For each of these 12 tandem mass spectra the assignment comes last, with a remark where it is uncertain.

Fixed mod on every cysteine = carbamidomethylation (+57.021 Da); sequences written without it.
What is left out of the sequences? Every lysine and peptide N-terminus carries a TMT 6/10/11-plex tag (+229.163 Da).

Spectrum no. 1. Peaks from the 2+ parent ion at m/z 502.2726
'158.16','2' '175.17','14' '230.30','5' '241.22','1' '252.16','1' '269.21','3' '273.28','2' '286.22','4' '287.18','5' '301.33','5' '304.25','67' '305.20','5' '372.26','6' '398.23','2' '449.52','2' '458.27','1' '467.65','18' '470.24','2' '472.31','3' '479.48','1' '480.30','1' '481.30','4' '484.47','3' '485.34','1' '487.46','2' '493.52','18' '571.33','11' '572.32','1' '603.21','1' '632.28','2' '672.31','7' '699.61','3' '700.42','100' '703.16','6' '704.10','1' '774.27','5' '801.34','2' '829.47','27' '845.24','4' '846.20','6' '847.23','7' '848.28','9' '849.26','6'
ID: AAQAEER, 0.98
Theoretical neutral mass: 1002.5297 Da; Protein match: Serine/threonine-protein kinase TAO2 (Taok2, Q6ZQ29); Precursor neutral mass: 1002.531 Da
What each peak is: b5 = 700.42; y2 = 304.25; b6 = 829.47; p-H2O++ = 493.52; y1 = 175.17; b4 = 571.33; b2 = 372.26; b1 = 301.33; y2-NH3 = 287.18; y2-H2O = 286.22; a3 = 472.31; a1 = 273.28; y1-NH3 = 158.16; b4 iso1 = 572.32

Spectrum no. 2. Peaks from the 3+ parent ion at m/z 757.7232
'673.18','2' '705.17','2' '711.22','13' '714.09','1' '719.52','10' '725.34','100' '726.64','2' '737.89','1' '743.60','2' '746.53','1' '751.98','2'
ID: GGTPAGSTRGS(+79.97)PTRPNPPVR, 0.30 / GGT(+79.97)PAGSTRGSPTRPNPPVR, 0.10 / GGTPAGS(+79.97)TRGSPTRPNPPVR, 0.05 / another sequence or form, 0.55
Localization is not certain.
Precursor neutral mass: 2270.148 Da
What each peak is (best match): p-H3PO4+++ = 725.34; p-H2O+++ = 751.98

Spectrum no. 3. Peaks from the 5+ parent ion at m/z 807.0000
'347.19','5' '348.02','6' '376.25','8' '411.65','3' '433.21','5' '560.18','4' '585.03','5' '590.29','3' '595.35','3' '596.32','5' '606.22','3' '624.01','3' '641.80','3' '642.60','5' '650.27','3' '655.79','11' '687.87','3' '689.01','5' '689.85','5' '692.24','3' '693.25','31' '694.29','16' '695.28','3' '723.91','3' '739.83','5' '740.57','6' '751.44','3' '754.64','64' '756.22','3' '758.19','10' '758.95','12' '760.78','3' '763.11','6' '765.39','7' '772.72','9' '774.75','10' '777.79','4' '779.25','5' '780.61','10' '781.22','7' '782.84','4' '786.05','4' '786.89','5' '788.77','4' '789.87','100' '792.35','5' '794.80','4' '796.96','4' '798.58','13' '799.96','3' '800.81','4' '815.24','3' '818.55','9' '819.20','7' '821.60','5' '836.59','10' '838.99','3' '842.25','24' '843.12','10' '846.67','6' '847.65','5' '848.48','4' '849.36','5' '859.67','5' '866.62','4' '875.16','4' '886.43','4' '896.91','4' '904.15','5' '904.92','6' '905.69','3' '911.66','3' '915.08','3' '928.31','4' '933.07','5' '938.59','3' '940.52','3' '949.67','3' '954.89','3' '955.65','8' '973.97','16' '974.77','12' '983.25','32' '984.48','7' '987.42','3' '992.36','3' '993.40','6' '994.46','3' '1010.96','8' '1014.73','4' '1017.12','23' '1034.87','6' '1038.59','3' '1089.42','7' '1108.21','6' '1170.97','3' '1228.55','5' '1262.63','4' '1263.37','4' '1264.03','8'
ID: ENVFPGS(+79.97)TTRTFCGTPDYIAPEIIAYQPYGK, 0.30 / ENVFPGSTTRTFCGT(+79.97)PDYIAPEIIAYQPYGK, 0.25 / ENVFPGSTTRT(+79.97)FCGTPDYIAPEIIAYQPYGK, 0.15 / ENVFPGST(+79.97)TRTFCGTPDYIAPEIIAYQPYGK, 0.15 / another sequence or form, 0.15
Localization is not certain.
Protein match: Protein kinase C gamma type (Prkcg, P63318); Precursor neutral mass: 4029.964 Da
What each peak is (best match): y12++ = 789.87; y11++ = 754.64; b15++ = 983.25; y4 = 693.25; y4 iso1 = 694.29; b15-H2O++ = 973.97; b12-H3PO4++ = 774.75; y1 = 376.25; y3 = 596.32; y2 = 433.21

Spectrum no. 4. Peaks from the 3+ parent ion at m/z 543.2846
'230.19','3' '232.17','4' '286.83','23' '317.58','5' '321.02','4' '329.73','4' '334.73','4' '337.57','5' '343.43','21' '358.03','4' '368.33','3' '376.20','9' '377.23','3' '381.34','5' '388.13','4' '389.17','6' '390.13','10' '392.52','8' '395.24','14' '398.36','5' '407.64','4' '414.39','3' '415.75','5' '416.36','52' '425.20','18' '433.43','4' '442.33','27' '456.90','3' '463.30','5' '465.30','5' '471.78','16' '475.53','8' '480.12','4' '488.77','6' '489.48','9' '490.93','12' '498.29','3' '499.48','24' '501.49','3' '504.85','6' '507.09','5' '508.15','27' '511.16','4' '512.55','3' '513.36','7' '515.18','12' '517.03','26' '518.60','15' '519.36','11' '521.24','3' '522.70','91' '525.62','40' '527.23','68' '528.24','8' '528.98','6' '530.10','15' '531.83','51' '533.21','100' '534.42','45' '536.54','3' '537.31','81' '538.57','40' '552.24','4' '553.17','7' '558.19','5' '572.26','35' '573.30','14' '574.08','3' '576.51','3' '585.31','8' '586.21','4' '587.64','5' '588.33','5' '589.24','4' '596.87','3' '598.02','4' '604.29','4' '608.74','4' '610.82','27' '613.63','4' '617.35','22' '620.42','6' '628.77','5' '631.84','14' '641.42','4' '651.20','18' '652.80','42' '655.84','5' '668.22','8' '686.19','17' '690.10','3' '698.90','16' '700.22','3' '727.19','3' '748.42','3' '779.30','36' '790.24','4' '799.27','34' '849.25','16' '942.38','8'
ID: INQTYQQQYGR, 0.99
Theoretical neutral mass: 1626.8317 Da; Protein match: Annexin A4 (Anxa4, P97429); Precursor neutral mass: 1626.832 Da
What each peak is: y8++ = 522.70; p-H2O+++ = 537.31; b5-H2O++ = 416.36; y6 = 779.30; b8++ = 617.35; y5 = 651.20; b5++ = 425.20; b4 = 686.19; y7++ = 471.78; b9++ = 698.90; b5 = 849.25; y3 = 395.24; y6++ = 390.13; b6++ = 489.48; b4-H2O = 668.22; y7 = 942.38; b3 = 585.31; y2 = 232.17

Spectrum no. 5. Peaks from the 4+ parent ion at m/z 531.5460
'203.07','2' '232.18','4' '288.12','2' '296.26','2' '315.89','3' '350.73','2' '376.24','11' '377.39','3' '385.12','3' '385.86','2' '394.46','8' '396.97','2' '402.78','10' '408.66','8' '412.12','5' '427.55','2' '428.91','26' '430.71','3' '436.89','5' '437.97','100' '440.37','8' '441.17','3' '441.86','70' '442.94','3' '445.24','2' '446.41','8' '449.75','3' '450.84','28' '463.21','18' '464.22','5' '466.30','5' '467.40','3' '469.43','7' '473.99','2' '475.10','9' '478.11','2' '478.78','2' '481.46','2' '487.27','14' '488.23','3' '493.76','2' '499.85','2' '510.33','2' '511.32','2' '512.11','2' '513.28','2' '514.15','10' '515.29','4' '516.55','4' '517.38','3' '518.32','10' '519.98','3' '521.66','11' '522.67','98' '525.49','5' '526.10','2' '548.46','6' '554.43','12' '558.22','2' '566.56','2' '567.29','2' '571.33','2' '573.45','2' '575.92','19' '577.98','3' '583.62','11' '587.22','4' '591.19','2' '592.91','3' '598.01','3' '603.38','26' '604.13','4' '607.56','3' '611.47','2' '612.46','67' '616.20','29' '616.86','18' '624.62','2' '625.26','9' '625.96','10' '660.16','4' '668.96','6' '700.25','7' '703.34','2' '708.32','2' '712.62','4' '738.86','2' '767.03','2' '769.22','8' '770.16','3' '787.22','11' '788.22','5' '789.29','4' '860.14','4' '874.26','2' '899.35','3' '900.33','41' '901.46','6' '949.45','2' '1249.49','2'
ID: IDELSLYSVPEGQSK, 0.99
Theoretical neutral mass: 2122.1563 Da; Protein match: MICOS complex subunit Mic26 (Apoo, Q9DCZ4); Precursor neutral mass: 2122.155 Da
What each peak is: y6++ = 437.97; y9++ = 612.46; b6 = 900.33; b9-H2O++ = 616.20; b6++ = 450.84; y9-H2O++ = 603.38; b8++ = 575.92; y2 = 463.21; y7++ = 487.27; y1 = 376.24; b5 = 787.22; y8-H2O++ = 521.66; b9++ = 625.26; b5-H2O or y12++ = 769.22; b4 = 700.25; y10++ = 668.96; b6 iso1 = 901.46; y2 iso1 = 464.22; b5 iso1 = 788.22; b3 = 587.22; y1 iso1 = 377.39; b12++ = 767.03

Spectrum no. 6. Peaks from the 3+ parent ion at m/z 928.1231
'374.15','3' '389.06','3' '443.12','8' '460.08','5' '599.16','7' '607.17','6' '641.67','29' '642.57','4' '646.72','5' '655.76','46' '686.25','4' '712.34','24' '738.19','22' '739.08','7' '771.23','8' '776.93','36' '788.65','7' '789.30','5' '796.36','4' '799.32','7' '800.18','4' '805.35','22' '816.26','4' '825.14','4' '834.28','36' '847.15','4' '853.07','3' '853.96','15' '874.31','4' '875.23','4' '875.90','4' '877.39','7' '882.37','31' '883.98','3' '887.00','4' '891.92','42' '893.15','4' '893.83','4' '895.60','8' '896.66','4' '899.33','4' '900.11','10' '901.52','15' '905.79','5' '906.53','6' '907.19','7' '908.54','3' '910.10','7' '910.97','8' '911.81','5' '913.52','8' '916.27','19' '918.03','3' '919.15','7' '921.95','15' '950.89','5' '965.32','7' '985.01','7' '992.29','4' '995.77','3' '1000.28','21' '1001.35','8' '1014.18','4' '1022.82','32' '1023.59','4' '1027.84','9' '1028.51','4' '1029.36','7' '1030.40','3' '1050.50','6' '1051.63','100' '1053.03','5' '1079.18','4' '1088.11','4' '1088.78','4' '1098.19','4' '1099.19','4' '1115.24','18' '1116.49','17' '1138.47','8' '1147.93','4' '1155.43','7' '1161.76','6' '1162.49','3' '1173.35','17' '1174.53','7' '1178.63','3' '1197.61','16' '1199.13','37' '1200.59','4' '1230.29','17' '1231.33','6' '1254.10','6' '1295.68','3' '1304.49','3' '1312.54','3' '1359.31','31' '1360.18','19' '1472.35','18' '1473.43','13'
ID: AGLQSLETSGHLEDDFDMFALTR, 0.99
Theoretical neutral mass: 2781.3482 Da; Protein match: Target of Myb1 membrane trafficking protein (Tom1, O88746); Precursor neutral mass: 2781.347 Da
What each peak is: b11++ = 655.76; b15++ = 891.92; b14++ = 834.28; b13++ = 776.93; b17++ = 1022.82; y11 = 1359.31; b12++ = 712.34; y13++ = 805.35; y6 = 738.19; y8 = 1000.28; y11 iso1 = 1360.18; y9 = 1115.24; y12 = 1472.35; y10 = 1230.29; b10 = 1173.35; b9 = 1116.49; b20++ = 1197.61; p-H2O+++ = 921.95; y12 iso1 = 1473.43; a6 or y20+++ = 771.23; a3 = 443.12; b8 = 1029.36; b6 = 799.32; b10 iso1 = 1174.53; y6 iso1 = 739.08; b16++ = 965.32; b10-H2O = 1155.43; b4 = 599.16; y5 = 607.17; y10 iso1 = 1231.33; b19++ = 1161.76; y4 = 460.08; b5 = 686.25; y17++ = 992.29; b6 iso1 = 800.18; b8 iso1 = 1030.40; b22++ = 1304.49; y3 = 389.06

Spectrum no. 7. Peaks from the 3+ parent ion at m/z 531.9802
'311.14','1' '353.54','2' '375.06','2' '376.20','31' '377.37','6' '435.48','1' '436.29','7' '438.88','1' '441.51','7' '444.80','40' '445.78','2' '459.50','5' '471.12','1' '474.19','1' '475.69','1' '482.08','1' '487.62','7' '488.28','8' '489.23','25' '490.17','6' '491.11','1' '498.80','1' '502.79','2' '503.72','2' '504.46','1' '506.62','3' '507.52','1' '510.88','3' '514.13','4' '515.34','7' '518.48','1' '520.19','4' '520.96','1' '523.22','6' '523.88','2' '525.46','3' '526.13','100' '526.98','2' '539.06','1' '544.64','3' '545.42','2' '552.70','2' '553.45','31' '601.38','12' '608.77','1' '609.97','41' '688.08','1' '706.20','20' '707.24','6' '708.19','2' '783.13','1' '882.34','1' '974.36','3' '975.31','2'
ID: VFVMPNGMLK, 0.90
Theoretical neutral mass: 1592.9188 Da; Protein match: Proteasome activator complex subunit 3 (Psme3, P61290); Precursor neutral mass: 1592.919 Da
What each peak is: p-H2O+++ = 526.13; b9++ = 609.97; y6++ = 444.80; b8++ = 553.45; y1 = 376.20; y2 = 489.23; b4 = 706.20; b7++ = 487.62; b4 iso1 = 707.24; y1 iso1 = 377.37; y2 iso1 = 490.17; b7 = 974.36

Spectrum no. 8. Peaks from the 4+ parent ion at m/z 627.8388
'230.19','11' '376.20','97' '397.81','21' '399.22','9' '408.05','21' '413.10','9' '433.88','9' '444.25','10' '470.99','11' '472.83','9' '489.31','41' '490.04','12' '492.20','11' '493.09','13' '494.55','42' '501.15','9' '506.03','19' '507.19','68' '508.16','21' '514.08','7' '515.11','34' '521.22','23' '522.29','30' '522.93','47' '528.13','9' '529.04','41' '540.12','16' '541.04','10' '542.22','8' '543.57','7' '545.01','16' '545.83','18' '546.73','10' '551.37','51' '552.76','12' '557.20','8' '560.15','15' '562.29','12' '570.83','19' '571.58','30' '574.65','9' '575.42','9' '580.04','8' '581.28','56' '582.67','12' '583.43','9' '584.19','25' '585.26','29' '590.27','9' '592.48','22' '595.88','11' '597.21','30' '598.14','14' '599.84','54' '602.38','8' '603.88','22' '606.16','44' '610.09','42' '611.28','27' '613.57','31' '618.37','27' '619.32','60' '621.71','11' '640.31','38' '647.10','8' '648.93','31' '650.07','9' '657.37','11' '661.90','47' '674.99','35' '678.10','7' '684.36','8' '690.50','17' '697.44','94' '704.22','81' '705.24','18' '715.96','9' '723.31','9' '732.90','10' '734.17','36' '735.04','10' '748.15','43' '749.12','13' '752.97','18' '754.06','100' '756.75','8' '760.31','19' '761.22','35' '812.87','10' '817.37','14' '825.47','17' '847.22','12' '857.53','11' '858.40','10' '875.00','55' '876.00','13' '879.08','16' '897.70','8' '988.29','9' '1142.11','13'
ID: CEQLDLLQDWLADFRK, 0.98
Theoretical neutral mass: 2507.3248 Da; Protein match: Sphingomyelin phosphodiesterase 3 (Smpd3, Q9JJY3); Precursor neutral mass: 2507.326 Da
What each peak is: y1 = 376.20; y9++ = 704.22; a3 = 619.32; y12++ = 875.00; y8++ = 640.31; y10++ = 761.22; b4 = 760.31; y11++ = 817.37; y6++ = 490.04; b2-H2O = 501.15; b10-H2O++ = 756.75

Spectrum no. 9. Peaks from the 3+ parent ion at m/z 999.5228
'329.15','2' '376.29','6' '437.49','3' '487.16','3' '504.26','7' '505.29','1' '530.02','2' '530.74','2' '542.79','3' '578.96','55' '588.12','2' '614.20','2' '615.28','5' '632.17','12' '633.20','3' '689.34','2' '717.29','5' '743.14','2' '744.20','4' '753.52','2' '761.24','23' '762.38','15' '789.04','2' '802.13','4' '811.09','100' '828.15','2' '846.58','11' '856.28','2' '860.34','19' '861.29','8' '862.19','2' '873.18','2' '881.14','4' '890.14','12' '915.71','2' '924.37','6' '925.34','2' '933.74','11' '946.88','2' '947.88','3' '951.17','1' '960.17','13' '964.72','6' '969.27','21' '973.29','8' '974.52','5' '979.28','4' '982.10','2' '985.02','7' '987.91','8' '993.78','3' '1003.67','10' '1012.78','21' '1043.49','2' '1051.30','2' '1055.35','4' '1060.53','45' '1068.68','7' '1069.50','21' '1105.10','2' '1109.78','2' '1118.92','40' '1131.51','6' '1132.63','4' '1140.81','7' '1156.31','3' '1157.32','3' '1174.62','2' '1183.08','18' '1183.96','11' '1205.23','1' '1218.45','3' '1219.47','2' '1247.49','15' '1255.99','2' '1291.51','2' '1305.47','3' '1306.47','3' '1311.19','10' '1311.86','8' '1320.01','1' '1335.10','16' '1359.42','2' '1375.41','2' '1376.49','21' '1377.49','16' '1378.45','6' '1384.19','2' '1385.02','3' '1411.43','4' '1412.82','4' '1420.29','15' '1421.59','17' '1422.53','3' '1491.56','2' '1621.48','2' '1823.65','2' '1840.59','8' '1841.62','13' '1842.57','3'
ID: VSATERPADFTTDASSASLVEQQK, 0.99
Theoretical neutral mass: 2995.5504 Da; Protein match: Death-inducer obliterator 1 (Dido1, Q8C9B9); Precursor neutral mass: 2995.547 Da
What each peak is: b13++ = 811.09; b9++ = 578.96; y7 = 1060.53; b20++ = 1118.92; y4 = 761.24; b18++ = 1012.78; b17++ or y16-H2O++ = 969.27; y11 = 1376.49; b19++ = 1069.50; y5 = 860.34; b21++ = 1183.08; y23++ = 1335.10; y11 iso1 = 1377.49; b22++ = 1247.49; y4 iso1 = 762.38; b17-H2O++ or b17-NH3++ = 960.17; b15++ or y23+++ = 890.14; y3 = 632.17; b16++ = 933.74; b14++ = 846.58; b23++ = 1311.19; b18-H2O++ or b18-NH3++ = 1003.67; y15 = 1840.59; y6 = 973.29; y5 iso1 = 861.29; y2 = 504.26; b16-H2O++ = 924.37; y8 = 1131.51; y1 = 376.29; b5 = 717.29; y3-NH3 = 615.28; y8 iso1 = 1132.63; y9 = 1218.45; y3 iso1 = 633.20; y10 = 1305.47; y10 iso1 = 1306.47; b9 = 1156.31; b12++ = 753.52; b6-NH3 = 856.28; y9 iso1 = 1219.47; b6 = 873.18; b4 = 588.12; y12 = 1491.56; y2 iso1 = 505.29

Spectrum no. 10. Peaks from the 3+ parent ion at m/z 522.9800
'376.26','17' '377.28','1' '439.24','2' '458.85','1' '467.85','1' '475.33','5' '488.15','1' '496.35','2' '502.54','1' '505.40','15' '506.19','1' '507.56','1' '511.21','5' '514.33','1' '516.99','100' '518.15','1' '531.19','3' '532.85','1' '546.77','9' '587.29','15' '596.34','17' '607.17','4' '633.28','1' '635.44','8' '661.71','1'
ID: TLFANTGGTVK, 0.90
Theoretical neutral mass: 1565.9183 Da; Protein match: Polypyrimidine tract-binding protein 2 (Ptbp2, Q91Z31); Precursor neutral mass: 1565.918 Da
What each peak is: p-H2O+++ = 516.99; y1 = 376.26; b10++ = 596.34; b10-H2O++ = 587.29; b9++ = 546.77; y2 = 475.33; b8++ = 496.35; y1 iso1 = 377.28

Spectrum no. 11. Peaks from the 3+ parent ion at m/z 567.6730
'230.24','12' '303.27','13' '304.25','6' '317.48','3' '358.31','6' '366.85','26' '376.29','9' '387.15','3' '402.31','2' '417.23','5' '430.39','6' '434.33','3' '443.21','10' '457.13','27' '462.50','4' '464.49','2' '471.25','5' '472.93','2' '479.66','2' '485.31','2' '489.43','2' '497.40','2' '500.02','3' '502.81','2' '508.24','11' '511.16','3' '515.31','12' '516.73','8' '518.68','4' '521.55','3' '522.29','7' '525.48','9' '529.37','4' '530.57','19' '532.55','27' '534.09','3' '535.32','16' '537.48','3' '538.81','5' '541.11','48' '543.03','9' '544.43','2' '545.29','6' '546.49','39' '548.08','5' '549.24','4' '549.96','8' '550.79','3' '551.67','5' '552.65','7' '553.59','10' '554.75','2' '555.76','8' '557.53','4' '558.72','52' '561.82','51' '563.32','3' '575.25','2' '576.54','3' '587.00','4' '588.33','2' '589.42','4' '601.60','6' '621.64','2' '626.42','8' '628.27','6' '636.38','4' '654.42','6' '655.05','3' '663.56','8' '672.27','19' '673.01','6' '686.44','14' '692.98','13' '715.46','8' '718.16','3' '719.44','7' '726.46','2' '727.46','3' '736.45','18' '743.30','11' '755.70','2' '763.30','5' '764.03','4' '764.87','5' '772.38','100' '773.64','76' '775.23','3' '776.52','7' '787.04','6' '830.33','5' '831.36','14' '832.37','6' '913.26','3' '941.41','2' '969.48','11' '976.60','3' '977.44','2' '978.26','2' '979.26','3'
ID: SLQQGPESLRK, 0.99
Theoretical neutral mass: 1699.9987 Da; Protein match: TRIO and F-actin-binding protein (Triobp, Q99KW3); Precursor neutral mass: 1699.997 Da
What each peak is: p-H2O+++ = 561.82; y2 = 532.55; y4++ = 366.85; b4 = 686.44; y10++ = 692.98; y2-NH3 = 515.31; y7++ = 508.24; b7 = 969.48; b5 = 743.30; y1 = 376.29; b10++ = 663.56; b2 = 430.39

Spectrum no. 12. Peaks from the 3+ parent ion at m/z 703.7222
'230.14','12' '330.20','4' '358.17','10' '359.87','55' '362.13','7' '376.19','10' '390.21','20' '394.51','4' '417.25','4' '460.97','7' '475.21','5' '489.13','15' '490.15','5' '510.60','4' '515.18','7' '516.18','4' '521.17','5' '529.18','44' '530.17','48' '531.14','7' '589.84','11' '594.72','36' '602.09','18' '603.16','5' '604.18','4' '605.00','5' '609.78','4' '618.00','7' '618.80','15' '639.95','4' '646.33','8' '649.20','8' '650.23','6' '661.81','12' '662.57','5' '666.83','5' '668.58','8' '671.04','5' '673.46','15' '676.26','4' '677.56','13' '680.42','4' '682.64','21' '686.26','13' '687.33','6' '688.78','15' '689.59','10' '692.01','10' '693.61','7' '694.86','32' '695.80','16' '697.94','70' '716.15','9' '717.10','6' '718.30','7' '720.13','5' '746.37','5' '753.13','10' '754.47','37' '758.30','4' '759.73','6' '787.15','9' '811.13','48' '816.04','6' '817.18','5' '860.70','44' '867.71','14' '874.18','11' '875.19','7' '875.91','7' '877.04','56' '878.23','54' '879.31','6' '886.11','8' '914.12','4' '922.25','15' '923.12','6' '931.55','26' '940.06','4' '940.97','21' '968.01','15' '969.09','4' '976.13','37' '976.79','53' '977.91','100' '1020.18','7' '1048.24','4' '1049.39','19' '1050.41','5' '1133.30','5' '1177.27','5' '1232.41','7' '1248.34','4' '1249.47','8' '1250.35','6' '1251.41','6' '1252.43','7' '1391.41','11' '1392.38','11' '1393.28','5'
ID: CVINASGPFTDSVRK, 0.99
Theoretical neutral mass: 2108.1454 Da; Protein match: Glycerol-3-phosphate dehydrogenase, mitochondrial (Gpd2, Q64521); Precursor neutral mass: 2108.145 Da
What each peak is: y4++ = 359.87; y13++ = 811.13; y14++ = 860.70; y12++ = 754.47; b7 = 931.55; b1 = 390.21; y9++ = 618.80; b2 = 489.13; b14++ = 867.71; y10++ = 661.81; y8++ = 589.84; y1-H2O = 358.17; y1 = 376.19; a1 = 362.13; b2 iso1 = 490.15

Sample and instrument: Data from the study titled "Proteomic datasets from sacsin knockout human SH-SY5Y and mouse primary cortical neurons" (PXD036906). The sample was sourced from Mus musculus. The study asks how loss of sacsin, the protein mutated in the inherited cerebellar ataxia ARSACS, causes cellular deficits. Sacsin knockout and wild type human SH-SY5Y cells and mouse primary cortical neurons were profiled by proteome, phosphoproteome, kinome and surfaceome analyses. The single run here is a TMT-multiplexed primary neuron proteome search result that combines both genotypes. The proteins underwent trypsin digestion. Note that fragmentation was by CID. Fragment m/z values are accurate only to about 0.5.